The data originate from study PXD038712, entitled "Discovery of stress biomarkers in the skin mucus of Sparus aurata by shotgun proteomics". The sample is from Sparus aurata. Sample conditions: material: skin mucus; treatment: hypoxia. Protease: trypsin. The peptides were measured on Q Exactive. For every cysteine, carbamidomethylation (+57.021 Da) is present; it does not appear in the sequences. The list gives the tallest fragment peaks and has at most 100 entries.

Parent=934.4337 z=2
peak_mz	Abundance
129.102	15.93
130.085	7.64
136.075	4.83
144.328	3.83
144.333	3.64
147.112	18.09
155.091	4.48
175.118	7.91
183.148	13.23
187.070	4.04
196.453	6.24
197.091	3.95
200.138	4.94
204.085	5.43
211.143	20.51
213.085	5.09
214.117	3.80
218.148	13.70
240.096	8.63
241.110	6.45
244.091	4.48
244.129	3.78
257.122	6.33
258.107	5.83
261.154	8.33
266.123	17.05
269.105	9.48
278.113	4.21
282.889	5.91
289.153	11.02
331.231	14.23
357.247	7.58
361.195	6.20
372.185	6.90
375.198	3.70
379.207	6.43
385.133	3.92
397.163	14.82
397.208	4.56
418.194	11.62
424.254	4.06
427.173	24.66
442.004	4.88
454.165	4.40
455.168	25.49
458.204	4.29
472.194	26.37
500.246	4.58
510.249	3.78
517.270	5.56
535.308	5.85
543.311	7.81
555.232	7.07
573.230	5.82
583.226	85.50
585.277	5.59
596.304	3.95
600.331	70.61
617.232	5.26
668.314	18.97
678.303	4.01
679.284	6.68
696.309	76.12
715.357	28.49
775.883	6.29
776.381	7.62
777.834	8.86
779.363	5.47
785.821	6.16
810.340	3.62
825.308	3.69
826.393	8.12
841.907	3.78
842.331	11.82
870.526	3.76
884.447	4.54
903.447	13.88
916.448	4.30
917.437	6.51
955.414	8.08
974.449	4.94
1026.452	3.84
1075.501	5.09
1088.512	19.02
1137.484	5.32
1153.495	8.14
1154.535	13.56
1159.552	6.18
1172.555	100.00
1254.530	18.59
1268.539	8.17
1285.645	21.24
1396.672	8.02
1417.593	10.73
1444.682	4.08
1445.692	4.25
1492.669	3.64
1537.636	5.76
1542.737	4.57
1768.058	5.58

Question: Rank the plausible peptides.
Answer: GEMHQIPTMQN[Deamidated]GPDLAK
Match probability: 99%

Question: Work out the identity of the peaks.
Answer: [(129.102, "y_1-H2O"), (130.085, "y_1-NH3"), (147.112, "y_1"), (183.148, "int. IP-CO"), (187.070, "b_2"), (200.138, "y_2-H2O"), (211.143, "int. IP"), (213.085, "int. PD"), (218.148, "y_2"), (241.110, "int. MH-CO"), (244.091, "int. QN[Deamidated]"), (266.123, "int. HQ"), (269.105, "int. MH"), (331.231, "y_3"), (379.207, "int. HQI"), (385.133, "int. N[Deamidated]GPD"), (397.163, "int. MHQ"), (397.208, "int. PDLA"), (427.173, "a_4"), (455.168, "b_4"), (458.204, "int. PTMQ"), (510.249, "int. MHQI"), (543.311, "y_5"), (555.232, "a_5"), (573.230, "int. PTMQN[Deamidated]"), (583.226, "b_5"), (600.331, "y_6"), (668.314, "a_6"), (678.303, "b_6-H2O"), (679.284, "b_6-NH3"), (696.309, "b_6"), (715.357, "y_7"), (775.883, "y_14++"), (776.381, "y_14++ isotope"), (826.393, "y_8-NH3"), (974.449, "y_9"), (1075.501, "y_10"), (1153.495, "b_10"), (1154.535, "y_11-H2O"), (1172.555, "y_11"), (1268.539, "b_11"), (1285.645, "y_12"), (1396.672, "y_13-NH3"), (1537.636, "b_14")]

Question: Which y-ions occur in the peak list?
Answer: y1, y2, y3, y5, y6, y7, y9, y10, y11, y12 and y14.

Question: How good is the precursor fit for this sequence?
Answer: m/z calculated: 934.4375. Resulting error: -4.1 ppm.

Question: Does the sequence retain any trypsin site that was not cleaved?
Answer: No.

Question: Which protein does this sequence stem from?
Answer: Branched-chain-amino-acid aminotransferase (BCAT2, A0A671XD21), residues 399 to 415.